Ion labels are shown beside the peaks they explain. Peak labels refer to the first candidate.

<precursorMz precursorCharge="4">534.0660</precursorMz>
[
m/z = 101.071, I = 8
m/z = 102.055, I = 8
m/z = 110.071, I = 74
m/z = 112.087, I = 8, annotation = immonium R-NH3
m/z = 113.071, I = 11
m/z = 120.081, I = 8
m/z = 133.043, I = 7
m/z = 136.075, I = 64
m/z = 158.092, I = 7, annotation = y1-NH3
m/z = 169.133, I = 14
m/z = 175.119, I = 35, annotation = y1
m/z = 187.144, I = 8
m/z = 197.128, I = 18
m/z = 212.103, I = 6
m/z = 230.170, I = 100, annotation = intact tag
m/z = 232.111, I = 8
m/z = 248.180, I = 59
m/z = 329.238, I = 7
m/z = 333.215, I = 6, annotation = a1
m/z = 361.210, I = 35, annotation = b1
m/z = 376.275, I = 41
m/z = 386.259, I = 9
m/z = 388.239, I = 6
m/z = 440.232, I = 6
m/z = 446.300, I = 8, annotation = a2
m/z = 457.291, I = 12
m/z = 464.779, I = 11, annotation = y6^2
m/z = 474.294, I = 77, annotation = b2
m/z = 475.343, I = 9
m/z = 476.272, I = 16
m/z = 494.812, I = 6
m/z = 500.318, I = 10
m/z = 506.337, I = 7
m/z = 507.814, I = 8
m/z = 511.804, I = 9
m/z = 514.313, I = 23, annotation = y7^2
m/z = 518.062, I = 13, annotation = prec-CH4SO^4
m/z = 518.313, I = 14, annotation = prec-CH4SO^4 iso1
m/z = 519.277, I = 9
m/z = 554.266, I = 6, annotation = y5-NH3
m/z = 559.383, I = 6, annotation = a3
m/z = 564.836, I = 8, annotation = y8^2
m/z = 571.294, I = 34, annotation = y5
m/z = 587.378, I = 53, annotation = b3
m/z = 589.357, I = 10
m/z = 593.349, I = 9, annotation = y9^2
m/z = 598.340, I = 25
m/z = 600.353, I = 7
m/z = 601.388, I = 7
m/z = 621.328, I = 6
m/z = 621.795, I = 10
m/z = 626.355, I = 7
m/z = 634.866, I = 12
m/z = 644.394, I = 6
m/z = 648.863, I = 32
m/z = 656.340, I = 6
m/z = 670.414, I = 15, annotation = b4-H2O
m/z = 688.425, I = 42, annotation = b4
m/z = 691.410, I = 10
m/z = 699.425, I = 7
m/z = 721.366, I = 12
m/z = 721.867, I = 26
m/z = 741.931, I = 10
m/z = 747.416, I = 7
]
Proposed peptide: [TMT6plex]-MLITIM[Oxidation]GTVK[TMT6plex]PNANR [high]
PTMs: a TMT 6/10/11-plex tag on the N-terminus, oxidation on M6 and a TMT 6/10/11-plex tag on K10
Formula: C87[13C]8H167N23[15N]2O25S2
Monoisotopic mass: 2132.2215 Da
Error: +6.2 ppm
Intensity explained: 44%
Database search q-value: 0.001
Source protein: Galectin-3 (Lgals3, P16110)
Protein positions: 144-158
Species: Mus musculus
Stretches of unproven order: I5-M6, P11-N14

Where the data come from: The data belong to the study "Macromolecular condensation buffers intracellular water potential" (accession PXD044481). Sample species: Mus musculus. Digestion: trypsin. Spectra from Q Exactive, fragmentation method HCD.